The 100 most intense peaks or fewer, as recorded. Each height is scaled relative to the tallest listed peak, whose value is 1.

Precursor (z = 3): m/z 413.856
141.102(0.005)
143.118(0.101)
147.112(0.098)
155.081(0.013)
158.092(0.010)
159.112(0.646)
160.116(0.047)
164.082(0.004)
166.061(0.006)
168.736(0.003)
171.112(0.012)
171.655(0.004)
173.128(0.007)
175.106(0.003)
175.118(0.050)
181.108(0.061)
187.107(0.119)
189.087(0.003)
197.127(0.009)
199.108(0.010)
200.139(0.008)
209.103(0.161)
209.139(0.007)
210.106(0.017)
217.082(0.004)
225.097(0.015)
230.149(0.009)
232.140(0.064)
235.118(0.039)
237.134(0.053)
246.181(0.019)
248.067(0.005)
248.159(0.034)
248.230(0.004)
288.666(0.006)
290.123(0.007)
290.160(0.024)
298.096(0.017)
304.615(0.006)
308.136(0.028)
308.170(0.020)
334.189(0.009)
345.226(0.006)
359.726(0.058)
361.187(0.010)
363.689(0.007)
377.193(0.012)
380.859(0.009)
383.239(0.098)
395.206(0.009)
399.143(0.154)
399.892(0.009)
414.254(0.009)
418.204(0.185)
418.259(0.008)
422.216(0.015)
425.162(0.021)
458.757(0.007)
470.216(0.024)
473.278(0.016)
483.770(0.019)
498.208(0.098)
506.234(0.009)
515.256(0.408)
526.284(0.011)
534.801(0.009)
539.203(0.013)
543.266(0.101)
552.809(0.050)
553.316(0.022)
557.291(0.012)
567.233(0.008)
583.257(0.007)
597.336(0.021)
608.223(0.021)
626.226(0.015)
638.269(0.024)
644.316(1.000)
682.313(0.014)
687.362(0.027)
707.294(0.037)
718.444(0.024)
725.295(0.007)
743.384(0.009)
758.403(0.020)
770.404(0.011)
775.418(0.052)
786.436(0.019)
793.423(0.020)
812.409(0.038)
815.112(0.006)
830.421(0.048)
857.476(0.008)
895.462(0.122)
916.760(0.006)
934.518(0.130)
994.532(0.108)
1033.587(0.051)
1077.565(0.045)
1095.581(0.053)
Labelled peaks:
  175.118 y(1)
  232.140 y(2)
  418.204 y(4)
  515.256 y(5)
  197.127 b(2)
  334.189 b(3)
  638.269 b(6)
  725.295 b(7)
  158.092 y(1)-NH3
  707.294 b(7)-H2O
Interpretation: VPHSC(cam)GSPGEGR [near certain]
Modifications: carbamidomethylation on C5
Elemental formula: C49H78N18O18S
Share of listed intensity explained: 16%
Bonds covered: 7 of 11
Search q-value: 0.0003
Taxon: Homo sapiens

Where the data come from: This one is from Homo sapiens. Experimental condition: material: kidney glomeruli (laser-microdissected, FFPE biopsy); clinical group: membranous nephropathy. enzyme=trypsin. The instrument was Q Exactive.